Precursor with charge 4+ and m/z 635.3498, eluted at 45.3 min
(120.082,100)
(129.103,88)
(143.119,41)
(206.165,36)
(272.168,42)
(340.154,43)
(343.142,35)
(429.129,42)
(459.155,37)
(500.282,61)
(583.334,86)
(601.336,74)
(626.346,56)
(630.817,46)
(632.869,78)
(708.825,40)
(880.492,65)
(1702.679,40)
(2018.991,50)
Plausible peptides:
1) KVITDHSTIGIVVTTDGSITDIPR | 60%
2) something else | 40%
Marked peaks:
m/z 272.168: y2
m/z 500.282: y4
m/z 583.334: b11^2
m/z 601.336: y5
m/z 632.869: b12^2

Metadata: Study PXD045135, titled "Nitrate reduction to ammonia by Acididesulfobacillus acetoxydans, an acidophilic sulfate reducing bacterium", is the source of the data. Species sampled: Acididesulfobacillus acetoxydans. Protease: trypsin. Run on Orbitrap Exploris 480, fragmented with HCD.